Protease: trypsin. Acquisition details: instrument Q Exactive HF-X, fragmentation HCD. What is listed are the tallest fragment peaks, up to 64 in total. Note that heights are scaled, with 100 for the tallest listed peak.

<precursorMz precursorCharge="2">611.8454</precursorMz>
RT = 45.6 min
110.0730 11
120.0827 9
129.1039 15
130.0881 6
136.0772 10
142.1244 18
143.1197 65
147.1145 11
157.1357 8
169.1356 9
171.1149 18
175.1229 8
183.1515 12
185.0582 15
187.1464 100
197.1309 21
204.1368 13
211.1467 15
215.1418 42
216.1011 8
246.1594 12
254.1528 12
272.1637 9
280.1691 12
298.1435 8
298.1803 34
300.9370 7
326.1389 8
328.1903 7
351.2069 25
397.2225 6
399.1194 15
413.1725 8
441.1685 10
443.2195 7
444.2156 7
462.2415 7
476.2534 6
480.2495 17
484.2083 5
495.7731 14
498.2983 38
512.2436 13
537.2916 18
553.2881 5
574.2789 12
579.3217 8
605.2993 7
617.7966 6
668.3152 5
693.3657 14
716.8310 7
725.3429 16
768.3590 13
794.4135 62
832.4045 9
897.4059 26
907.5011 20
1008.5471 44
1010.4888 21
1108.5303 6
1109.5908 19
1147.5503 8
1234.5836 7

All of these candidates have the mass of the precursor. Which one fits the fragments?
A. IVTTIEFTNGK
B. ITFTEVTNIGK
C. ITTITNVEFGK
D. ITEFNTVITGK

C = ITTITNVEFGK. Matched fragment ions of the b and y series: 3 for A, 5 for B, 11 for C and 6 for D.

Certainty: 0.99
Identified fragments: [(120.0827, "Imm-F"), (129.1039, "y1-18"), (130.0881, "y1-17"), (147.1145, "y1"), (187.1464, "a2"), (197.1309, "b2-18"), (204.1368, "y2"), (215.1418, "b2"), (216.1011, "int. TN"), (298.1803, "b3-18"), (351.2069, "y3"), (444.2156, "int. TNVE"), (462.2415, "y4-18"), (480.2495, "y4"), (495.7731, "y9-18(2+)"), (579.3217, "y5"), (693.3657, "y6"), (794.4135, "y7"), (907.5011, "y8"), (1008.5471, "y9"), (1109.5908, "y10")]
Looks chimeric with: GITINTSHIEYETEAR [z=3] - b2 171.1149, y1 175.1229, y2 246.1594, b3 272.1637, y4 476.2534, y5 605.2993, y6 768.3590, y7 897.4059, y8 1010.4888, y9 1147.5503, y10 1234.5836